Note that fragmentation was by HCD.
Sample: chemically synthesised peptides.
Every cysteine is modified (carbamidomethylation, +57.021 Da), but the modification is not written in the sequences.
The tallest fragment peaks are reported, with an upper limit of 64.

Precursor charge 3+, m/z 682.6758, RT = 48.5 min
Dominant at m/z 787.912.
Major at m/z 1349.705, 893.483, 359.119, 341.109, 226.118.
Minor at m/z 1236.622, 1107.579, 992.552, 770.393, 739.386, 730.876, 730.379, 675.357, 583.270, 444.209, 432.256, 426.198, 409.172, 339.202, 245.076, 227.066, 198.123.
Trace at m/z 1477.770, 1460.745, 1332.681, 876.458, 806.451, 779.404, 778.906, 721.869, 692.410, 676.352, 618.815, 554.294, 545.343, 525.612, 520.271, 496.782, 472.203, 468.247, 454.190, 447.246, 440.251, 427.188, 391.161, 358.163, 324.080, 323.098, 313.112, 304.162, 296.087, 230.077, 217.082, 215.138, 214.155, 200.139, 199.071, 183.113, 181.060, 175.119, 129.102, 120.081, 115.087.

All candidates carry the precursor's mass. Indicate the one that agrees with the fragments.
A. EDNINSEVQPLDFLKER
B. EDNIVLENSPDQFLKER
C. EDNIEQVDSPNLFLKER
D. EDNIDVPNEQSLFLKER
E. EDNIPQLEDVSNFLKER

Select E (EDNIPQLEDVSNFLKER).

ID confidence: 99%
What each peak is:
175.119  y1
304.162  y2
432.256  y3
545.343  y4
692.410  y5
806.451  y6
893.483  y7
447.246  y7++
992.552  y8
496.782  y8++
1107.579  y9
554.294  y9++
1236.622  y10
618.815  y10++
1349.705  y11
675.357  y11++
1477.770  y12
739.386  y12++
787.912  y13++
245.076  b2
359.119  b3
472.203  b4
876.458  y7-NH3
1332.681  y11-NH3
1460.745  y12-NH3
730.379  y12-H2O++
730.876  y12-NH3++
778.906  y13-H2O++
779.404  y13-NH3++
227.066  b2-H2O
341.109  b3-H2O
454.190  b4-H2O
217.082  a2
444.209  a4
198.123  internal PQ-CO
226.118  internal PQ
230.077  internal DN
339.202  internal IPQ
358.163  internal LED
468.247  internal PQLE
583.270  internal PQLED
120.081  F immonium